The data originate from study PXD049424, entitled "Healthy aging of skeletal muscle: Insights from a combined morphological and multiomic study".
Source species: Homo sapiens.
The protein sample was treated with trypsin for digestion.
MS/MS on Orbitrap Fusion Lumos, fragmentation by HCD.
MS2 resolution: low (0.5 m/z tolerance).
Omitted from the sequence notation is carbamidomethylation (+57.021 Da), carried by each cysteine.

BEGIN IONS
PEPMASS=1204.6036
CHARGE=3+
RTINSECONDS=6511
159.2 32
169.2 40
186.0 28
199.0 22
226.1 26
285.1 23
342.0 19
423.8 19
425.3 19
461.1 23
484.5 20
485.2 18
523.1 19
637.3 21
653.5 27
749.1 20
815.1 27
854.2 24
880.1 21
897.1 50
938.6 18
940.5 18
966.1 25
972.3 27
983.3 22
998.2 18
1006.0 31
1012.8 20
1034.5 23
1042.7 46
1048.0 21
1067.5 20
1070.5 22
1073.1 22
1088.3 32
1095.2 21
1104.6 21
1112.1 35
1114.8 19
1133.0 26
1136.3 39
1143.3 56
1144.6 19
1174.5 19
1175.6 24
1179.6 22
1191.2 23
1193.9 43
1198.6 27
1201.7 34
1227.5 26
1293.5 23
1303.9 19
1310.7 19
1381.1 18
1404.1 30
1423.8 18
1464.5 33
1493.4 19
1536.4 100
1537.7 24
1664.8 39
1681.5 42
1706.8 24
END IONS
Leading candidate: SVPVSAGGEGETSPYSLEASPLGQLMN[+0.9840]MLSHPVIR (about even, 55%) or something unlisted (about even, 45%)
Precursor neutral mass: 3610.789 Da
Marked peaks:
1536.4 y29++
169.2 b2-H2O
1664.8 y32++
159.2 a2
1198.6 y10
1227.5 y22++ or a14
854.2 y15++
1706.8 y15
1179.6 y21++
637.3 b8-H2O
1067.5 y9
484.5 y4
749.1 y13++
523.1 b6-H2O